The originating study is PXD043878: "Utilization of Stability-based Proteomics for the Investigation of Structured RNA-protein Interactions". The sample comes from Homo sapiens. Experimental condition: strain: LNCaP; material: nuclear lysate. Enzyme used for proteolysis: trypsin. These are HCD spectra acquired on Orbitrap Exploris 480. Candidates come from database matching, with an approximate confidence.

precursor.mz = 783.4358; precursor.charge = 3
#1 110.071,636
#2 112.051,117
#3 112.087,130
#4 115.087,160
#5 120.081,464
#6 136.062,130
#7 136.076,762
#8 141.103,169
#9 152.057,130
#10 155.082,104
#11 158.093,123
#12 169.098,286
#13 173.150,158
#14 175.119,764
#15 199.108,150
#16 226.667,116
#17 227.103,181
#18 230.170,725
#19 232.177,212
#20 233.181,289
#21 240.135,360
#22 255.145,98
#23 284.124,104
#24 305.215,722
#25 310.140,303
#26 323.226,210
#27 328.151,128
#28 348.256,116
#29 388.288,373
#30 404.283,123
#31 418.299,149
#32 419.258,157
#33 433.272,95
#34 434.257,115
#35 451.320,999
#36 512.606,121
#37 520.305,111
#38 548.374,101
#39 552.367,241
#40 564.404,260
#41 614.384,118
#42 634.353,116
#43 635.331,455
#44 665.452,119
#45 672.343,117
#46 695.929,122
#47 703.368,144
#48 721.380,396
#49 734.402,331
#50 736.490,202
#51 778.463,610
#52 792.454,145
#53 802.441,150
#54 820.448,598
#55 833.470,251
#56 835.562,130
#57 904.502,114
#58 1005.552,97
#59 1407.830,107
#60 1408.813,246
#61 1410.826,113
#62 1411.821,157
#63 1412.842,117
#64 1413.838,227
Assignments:
m/z 451.320: y1 +K[TMTpro]
m/z 552.367: y2 +T
m/z 778.463: y4 +PE
m/z 419.258: b1 +[TMTpro]-N
m/z 520.305: b2 +T
m/z 634.353: b3 +N
m/z 721.380: b4 +S
m/z 820.448: b5 +V
m/z 703.368: b4-H2O
m/z 802.441: b5-H2O
m/z 792.454: a5
m/z 240.135: internal-APA
m/z 310.140: internal-PET-H2O
m/z 328.151: internal-PET
m/z 305.215: tag ion
Candidates, best first:
#1 [TMTpro]-NTNSVPETAPAAIPETK[TMTpro] (secure)
Formula: C90[13C]14H172N22[15N]4O34; Theoretical neutral mass: 2347.2880 Da; Precursor mass error: -1.0 ppm; Intensity explained: 33%; Backbone bonds with an ion: 8 of 16; Protein match: Double-stranded RNA-specific adenosine deaminase (ADAR, P55265); Protein's organism: Homo sapiens